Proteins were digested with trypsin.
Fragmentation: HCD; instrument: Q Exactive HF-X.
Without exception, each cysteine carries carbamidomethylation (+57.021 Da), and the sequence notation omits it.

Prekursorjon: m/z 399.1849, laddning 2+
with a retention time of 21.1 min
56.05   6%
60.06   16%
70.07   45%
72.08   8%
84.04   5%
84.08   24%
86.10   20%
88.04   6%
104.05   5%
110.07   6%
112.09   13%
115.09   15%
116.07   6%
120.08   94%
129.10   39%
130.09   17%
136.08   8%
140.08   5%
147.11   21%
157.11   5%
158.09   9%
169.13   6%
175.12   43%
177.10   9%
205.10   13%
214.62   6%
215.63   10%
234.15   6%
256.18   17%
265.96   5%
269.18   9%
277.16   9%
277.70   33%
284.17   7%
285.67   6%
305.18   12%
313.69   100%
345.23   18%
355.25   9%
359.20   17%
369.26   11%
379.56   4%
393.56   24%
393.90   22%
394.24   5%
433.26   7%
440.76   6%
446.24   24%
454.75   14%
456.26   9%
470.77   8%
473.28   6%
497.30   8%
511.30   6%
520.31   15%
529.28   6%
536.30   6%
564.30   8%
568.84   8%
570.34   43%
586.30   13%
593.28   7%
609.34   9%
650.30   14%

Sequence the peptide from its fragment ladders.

The precursor's neutral mass is 796.355 Da, given m/z 399.1849 and charge 2+.

Starting from water plus a proton (19.018), the y series reads from the C-terminus:
y1 175.12: +156.10 = R
y3 359.20: +184.08 = a gap that may be P + S (this step gives no order)
y4 446.24: +87.04 = S
y5 593.28: +147.04 = M(+15.99)
y6 650.30: +57.02 = G
Last y ion to MH+: 147.06 = F

Together the steps give FGM[+15.9949]S(184.08 Da)R, with each open stretch written as its mass.

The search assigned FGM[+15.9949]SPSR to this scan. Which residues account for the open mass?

Gap 184.08 -> PS (184.085)
Calculated mass 796.354 Da; observed 796.355 Da.

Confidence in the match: confident, 99%
Matched peaks: y(1) (175.12); y(3) (359.20); y(4) (446.24); y(5) (593.28); y(6) (650.30); b(2) (205.10); y(1)-H2O (157.11); y(1)-NH3 (158.09); y(4)-H2O(2+) (214.62); y(5)-CH4SO (529.28); y(6)-CH4SO (586.30); a(2) (177.10); imm(P) (70.07); imm(M) (104.05); imm(R-NH3) (112.09); imm(F) (120.08)